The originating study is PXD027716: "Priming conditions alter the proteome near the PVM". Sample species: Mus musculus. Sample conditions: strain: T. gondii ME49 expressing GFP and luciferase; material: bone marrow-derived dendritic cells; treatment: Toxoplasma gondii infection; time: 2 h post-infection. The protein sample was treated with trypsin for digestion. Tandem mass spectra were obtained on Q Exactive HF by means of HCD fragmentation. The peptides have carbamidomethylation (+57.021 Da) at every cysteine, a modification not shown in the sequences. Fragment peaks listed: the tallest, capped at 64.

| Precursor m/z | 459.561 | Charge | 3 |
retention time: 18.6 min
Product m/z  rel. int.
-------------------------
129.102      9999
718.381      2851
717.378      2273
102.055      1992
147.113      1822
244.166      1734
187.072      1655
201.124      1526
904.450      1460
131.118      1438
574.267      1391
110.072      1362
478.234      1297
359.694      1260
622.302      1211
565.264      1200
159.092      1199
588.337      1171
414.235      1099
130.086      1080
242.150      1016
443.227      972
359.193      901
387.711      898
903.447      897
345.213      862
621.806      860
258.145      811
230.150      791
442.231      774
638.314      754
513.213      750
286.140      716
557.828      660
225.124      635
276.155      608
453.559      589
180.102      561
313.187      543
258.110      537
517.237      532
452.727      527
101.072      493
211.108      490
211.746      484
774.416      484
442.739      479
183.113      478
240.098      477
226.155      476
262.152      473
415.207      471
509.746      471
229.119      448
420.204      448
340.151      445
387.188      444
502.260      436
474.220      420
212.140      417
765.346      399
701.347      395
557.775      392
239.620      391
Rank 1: TKEDEWKDTPK
Probability correct: 0.99
Molecular formula: C60H93N15O22; Monoisotopic mass: 1375.6620 Da; Intensity explained: 48%; Backbone bonds with an ion: 9 of 10; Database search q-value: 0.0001; Species: Mus musculus; Measured neutral mass: 1375.661 Da
Peaks accounted for: {"E immonium": 102.055, "y1-H2O+": 129.102, "y1-NH3+": 130.086, "y1+": 147.113, "W immonium": 159.092, "b3++": 180.102, "b2-H2O+": 212.140, "y2-H2O+": 226.155, "b2+": 230.150, "y2+": 244.166, "y3+": 345.213, "b3+": 359.193, "y6++": 387.711, "y4-H2O+": 442.231, "y7-H2O++": 443.227, "precursor-H2O+++": 453.559, "b4+": 474.220, "y8++": 509.746, "y9-H2O++": 565.264, "y9++": 574.267, "y5+": 588.337, "y10++": 638.314, "y6+": 774.416}